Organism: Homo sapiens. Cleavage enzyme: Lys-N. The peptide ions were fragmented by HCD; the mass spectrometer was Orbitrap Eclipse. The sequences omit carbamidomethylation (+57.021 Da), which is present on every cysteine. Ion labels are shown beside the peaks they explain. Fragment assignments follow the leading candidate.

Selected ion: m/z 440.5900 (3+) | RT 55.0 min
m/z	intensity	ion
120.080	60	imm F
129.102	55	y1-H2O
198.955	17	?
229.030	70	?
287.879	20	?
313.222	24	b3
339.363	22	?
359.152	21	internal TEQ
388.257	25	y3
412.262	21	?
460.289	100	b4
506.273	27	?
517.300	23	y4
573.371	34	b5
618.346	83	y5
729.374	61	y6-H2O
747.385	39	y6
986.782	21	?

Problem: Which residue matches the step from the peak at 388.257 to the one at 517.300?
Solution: The spacing of 129.043 matches glutamate (E), whose residue mass is 129.043.

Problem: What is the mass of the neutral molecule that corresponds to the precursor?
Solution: Taking the proton mass 1.00728 off the m/z and then multiplying by 3 gives 1318.748 Da.

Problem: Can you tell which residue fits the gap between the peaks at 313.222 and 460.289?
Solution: With a residue mass of 147.068, phenylalanine (F) matches the gap of 147.067.

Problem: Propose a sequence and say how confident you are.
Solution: KALFLETEQLK
Confidence in the match: 99%

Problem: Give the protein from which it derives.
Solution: CD166 antigen (ALCAM, Q13740), residues 142 to 152.

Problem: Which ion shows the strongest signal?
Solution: m/z 460.289 is identified as b4, representing the first 4 residues (KALF), charge 1+.

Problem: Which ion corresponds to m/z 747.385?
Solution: What appears at m/z 747.385 is y6, namely the last 6 residues (ETEQLK), charge 1+.